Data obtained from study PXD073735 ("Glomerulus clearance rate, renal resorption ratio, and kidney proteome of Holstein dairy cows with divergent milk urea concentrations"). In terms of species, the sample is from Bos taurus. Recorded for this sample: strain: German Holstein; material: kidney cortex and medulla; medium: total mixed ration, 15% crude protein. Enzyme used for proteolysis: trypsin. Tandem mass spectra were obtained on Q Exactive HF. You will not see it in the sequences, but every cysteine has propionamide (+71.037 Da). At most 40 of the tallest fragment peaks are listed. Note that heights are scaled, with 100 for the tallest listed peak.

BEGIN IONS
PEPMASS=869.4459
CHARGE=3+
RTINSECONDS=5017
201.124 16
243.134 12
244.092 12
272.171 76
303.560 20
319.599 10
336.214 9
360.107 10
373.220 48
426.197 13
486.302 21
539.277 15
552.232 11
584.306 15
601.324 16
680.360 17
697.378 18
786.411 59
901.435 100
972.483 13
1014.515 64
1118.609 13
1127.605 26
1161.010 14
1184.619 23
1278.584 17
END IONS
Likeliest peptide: AGDDLLLVSTEAYMLLDGQDLTPR
How sure: good
Molecular formula: C113H184N28O40S; Calculated monoisotopic mass: 2605.2945 Da; Mass error: +8.2 ppm; Share of listed intensity explained: 68%; Bond coverage: 9 of 23; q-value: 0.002; Species: Bos taurus; Residues whose order the peaks leave open: A1-D3, D4-M14, G18-Q19, P23-R24
Ions assigned:
- 272.171: y2
- 373.220: y3
- 486.302: y4
- 601.324: y5
- 786.411: y7
- 901.435: y8
- 1014.515: y9
- 1127.605: y10
- 244.092: b3
- 584.306: y5-NH3
- 680.360: b7-H2O